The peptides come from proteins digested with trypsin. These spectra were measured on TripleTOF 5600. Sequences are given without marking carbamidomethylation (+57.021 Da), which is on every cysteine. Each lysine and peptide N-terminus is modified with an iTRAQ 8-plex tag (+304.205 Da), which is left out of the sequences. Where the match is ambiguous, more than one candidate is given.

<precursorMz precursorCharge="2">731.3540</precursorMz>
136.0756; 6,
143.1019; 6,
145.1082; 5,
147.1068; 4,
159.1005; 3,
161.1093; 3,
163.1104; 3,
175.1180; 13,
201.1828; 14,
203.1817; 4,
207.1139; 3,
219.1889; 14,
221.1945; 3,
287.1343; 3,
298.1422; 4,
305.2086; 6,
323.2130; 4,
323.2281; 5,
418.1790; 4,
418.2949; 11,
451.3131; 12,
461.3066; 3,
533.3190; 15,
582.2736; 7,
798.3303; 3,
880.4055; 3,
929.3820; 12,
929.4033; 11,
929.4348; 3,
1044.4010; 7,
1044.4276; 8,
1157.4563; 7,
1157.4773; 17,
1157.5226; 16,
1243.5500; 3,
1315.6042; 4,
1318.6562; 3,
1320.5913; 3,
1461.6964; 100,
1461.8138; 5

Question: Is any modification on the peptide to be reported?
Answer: Modifications to report: none.

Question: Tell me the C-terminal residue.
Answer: R (arginine).

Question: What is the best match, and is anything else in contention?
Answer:
1) LDMSEFMER (secure)

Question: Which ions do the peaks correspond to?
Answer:
  175.1180 y1
  287.1343 y2-NH3
  305.2086 whole tag
  418.1790 y3-NH3
  418.2949 b1
  533.3190 b2
  582.2736 y4
  798.3303 y6
  929.3820 y7
  1044.4010 y8
  1461.6964 parent

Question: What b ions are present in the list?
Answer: b1 and b2.

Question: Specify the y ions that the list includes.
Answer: y1, y4, y6, y7 and y8.